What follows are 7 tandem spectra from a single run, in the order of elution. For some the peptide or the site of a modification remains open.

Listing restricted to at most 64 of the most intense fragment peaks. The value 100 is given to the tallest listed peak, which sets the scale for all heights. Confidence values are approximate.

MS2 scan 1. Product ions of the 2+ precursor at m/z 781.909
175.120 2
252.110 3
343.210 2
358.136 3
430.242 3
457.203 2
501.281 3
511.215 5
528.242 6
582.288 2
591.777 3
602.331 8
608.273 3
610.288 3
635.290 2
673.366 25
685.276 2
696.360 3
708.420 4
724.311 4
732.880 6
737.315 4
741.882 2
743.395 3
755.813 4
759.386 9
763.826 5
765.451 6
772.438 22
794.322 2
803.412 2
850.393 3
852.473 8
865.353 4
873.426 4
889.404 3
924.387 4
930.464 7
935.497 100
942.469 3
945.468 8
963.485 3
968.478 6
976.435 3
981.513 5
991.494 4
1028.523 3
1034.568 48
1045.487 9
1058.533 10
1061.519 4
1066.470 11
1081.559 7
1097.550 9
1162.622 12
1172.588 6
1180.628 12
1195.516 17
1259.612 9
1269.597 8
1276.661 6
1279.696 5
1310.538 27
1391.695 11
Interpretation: no peptide assigned

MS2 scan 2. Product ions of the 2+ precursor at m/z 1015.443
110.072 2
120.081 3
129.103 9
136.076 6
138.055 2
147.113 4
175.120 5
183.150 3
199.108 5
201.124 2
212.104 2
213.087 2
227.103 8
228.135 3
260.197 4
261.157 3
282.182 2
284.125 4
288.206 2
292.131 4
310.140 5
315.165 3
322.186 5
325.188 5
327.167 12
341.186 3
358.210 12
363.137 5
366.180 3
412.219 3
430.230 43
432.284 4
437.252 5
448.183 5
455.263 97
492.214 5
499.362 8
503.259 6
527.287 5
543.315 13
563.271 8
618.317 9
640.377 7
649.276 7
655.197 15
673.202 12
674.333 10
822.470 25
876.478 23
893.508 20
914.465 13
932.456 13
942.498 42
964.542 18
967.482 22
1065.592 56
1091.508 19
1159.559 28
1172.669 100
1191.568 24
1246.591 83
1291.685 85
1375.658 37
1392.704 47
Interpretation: unknown

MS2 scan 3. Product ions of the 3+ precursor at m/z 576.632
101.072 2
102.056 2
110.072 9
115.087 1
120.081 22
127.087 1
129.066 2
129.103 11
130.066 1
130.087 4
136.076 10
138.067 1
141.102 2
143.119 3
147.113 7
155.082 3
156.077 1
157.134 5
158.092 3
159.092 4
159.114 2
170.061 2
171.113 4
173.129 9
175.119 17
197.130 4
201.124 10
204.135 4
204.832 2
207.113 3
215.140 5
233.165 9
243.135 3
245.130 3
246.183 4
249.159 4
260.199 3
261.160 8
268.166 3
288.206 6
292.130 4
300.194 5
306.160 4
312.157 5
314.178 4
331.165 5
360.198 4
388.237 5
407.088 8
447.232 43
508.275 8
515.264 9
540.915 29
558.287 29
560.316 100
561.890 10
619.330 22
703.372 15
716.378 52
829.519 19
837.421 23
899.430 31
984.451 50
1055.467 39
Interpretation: LAESHSMLDAILSQGR
Match probability: 0.55
Next best: other (confidence 0.45)
Explained peaks: 101.072 (Q immonium), 102.056 (E immonium), 110.072 (H immonium), 157.134 (a2), 158.092 (y1-NH3), 175.119 (y1), 360.198 (y3), 447.232 (y4), 560.316 (y5), 984.451 (b9)

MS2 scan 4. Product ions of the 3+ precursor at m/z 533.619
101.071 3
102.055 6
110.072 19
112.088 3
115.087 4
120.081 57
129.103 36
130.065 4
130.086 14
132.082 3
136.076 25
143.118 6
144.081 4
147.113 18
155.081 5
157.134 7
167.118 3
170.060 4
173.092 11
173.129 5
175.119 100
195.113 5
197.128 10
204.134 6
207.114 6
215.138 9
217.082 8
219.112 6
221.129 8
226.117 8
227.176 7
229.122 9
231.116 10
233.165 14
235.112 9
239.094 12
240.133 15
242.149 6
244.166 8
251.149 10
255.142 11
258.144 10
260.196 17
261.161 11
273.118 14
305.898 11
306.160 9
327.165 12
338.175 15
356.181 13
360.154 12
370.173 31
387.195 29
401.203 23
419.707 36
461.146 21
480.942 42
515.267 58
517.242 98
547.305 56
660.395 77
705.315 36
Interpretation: no confident match

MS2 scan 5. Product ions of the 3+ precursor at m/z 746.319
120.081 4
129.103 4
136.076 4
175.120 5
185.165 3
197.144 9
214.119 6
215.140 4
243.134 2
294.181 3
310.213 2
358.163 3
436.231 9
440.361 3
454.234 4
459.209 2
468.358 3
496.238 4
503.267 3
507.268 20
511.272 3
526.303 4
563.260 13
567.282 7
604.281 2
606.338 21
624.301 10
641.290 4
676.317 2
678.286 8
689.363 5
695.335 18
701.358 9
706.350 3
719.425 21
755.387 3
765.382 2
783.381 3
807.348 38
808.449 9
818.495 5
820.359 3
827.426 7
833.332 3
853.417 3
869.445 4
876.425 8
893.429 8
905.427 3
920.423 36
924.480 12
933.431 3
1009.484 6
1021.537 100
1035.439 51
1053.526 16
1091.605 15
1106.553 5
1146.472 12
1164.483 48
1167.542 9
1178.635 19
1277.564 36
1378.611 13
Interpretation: unassigned
Several fragments fit a peptide of similar m/z: VNVSGLILAGSADFK [z=2] - 214.119 (b2), 294.181 (y2), 567.282 (y5), 624.301 (y6), 695.335 (y7), 1091.605 (y11), 1178.635 (y12)

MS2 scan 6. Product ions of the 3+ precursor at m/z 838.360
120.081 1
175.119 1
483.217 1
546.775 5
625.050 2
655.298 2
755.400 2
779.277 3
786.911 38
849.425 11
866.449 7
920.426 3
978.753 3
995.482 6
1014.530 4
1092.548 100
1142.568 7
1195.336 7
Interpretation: no reliable match

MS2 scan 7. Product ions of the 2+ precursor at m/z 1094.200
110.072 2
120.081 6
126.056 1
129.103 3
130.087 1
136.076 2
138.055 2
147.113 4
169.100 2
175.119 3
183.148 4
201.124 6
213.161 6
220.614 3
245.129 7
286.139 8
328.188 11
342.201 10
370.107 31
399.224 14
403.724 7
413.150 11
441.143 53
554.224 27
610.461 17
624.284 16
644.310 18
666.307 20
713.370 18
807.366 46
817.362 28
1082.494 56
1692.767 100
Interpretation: unidentified

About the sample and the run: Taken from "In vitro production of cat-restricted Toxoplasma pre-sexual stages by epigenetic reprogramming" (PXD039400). Organisms in this study: Homo sapiens and Toxoplasma gondii RH. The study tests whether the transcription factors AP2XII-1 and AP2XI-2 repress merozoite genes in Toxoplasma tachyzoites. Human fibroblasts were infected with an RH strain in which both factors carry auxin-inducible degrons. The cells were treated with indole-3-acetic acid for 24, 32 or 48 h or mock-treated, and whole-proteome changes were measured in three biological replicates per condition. Sample details: strain: RH AP2XII-1 mAID / AP2XI-2 mAID; material: infected human foreskin fibroblast cells; genotype: AP2XII-1 and AP2XI-2 conditional double knockdown (auxin-inducible degron); treatment: indole-3-acetic acid (AP2 depletion); time: 48 h; medium: DMEM with 10% fetal bovine serum. The protein sample was treated with trypsin for digestion. Instrument = Q Exactive HF.